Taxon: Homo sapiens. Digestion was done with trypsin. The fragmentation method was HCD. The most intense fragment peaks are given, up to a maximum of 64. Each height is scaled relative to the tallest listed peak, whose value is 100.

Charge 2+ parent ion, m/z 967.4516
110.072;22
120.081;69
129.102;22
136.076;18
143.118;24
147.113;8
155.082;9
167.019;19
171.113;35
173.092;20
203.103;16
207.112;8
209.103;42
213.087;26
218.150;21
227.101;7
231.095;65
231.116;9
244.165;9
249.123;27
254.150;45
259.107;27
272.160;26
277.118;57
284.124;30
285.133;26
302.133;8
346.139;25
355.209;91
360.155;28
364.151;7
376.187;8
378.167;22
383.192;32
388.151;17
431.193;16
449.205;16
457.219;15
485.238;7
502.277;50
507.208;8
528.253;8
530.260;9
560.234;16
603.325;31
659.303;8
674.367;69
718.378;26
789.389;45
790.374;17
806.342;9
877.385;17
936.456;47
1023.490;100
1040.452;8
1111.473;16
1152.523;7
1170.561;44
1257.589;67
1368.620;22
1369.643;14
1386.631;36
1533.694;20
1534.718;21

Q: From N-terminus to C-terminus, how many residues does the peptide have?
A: The peptide is 17 residues long.

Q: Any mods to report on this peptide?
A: No.

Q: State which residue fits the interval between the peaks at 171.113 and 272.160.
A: The spacing comes out at 101.047. That corresponds to threonine (T), residue mass 101.048.

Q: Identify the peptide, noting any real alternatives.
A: {"VATEFESFSFDATFHAK": 0.99}

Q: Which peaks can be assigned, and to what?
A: y1 = 147.113 | y2 = 218.150 | y3 = 355.209 | y4 = 502.277 | y5 = 603.325 | y6 = 674.367 | y7 = 789.389 | y8 = 936.456 | y9 = 1023.490 | y10 = 1170.561 | y11 = 1257.589 | y12 = 1386.631 | y13 = 1533.694 | b2 = 171.113 | b3 = 272.160 | y1-H2O = 129.102 | y12-H2O = 1368.620 | b3-H2O = 254.150 | b4-H2O = 383.192 | b5-H2O = 530.260 | b6-H2O = 659.303 | a2 = 143.118 | a3 = 244.165 | internal-AT-H2O = 155.082 | internal-AT = 173.092 | internal-TE-CO = 203.103 | internal-HA = 209.103 | internal-TE-H2O = 213.087 | internal-TE = 231.095 | internal-TF = 249.123 | internal-EF-H2O = 259.107 | internal-EF = 277.118 | internal-ATE-H2O = 284.124 | internal-FH = 285.133 | internal-ATE = 302.133 | internal-FES-H2O = 346.139 | internal-TEF-H2O = 360.155 | internal-FES = 364.151 | internal-TEF = 378.167 | internal-ATEF = 449.205 | internal-ATFH = 457.219 | internal-TEFE = 507.208 | imm(H) = 110.072 | imm(F) = 120.081

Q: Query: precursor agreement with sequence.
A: Using the theoretical m/z of 967.4520, one obtains an error of -0.4 ppm.

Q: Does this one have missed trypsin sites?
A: It has none.

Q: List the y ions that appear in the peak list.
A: y1, y2, y3, y4, y5, y6, y7, y8, y9, y10, y11, y12 and y13.

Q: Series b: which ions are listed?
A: b2 and b3.